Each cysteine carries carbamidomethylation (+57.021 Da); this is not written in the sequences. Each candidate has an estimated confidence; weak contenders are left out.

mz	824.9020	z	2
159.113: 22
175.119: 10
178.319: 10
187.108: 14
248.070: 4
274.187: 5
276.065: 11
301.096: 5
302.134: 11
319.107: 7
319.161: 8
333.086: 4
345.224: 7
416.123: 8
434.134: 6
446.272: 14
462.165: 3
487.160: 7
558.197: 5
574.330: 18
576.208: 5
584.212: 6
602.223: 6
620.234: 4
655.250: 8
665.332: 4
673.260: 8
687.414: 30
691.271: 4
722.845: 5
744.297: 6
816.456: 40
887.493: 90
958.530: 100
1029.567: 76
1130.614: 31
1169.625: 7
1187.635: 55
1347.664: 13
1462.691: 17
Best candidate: unassigned
Neutral mass: 1647.789 Da

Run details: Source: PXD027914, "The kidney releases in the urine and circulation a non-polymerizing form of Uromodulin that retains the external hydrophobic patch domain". Sample conditions: organism: Homo sapiens; method: Orbitrap Fusion Lumos, trypsin digest, EThcD. Proteolysis: trypsin. Fragmented using HCD.